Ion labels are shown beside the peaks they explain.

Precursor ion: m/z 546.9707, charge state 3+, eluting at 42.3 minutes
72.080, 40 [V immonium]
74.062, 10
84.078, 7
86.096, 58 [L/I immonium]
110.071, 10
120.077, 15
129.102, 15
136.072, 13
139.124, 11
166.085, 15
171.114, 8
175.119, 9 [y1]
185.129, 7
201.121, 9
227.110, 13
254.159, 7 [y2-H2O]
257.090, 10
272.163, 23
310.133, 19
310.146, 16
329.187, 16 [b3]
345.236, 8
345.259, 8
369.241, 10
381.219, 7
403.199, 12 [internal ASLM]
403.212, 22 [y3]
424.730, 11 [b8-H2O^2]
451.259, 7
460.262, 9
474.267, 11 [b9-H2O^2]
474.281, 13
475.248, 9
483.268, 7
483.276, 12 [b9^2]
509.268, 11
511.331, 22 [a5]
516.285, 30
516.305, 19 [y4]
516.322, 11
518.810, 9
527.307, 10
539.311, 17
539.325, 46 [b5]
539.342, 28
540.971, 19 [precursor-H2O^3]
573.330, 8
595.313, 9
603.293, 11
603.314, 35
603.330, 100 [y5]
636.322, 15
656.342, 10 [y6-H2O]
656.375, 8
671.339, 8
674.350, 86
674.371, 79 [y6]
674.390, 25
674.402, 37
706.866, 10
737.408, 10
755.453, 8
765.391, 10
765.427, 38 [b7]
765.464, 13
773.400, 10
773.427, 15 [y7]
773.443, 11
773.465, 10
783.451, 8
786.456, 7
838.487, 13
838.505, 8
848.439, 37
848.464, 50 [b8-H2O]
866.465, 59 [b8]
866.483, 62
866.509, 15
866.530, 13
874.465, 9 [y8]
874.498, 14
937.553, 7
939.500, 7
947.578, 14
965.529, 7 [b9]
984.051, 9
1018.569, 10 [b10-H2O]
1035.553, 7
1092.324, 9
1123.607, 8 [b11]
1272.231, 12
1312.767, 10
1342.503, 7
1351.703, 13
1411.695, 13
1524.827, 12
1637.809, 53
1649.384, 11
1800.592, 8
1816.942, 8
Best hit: TARPIPETVASLMPR
Confidence in the match: firm, 99%
Chemical formula: C71H123N21O21S
Bond coverage: 9 of 14
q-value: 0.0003
Residues whose order the peaks leave open: T1-R3, P4-I5, P6-E7, M13-P14

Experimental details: Source species: Streptomyces globisporus. Experimental condition: strain: M1 (rhizosphere isolate); material: mycelium (intracellular proteins); time: 3 days; extract: tryptic/Lys-C peptides of TCA-precipitated protein. The protease used was trypsin. For these measurements the instrument was TripleTOF 5600.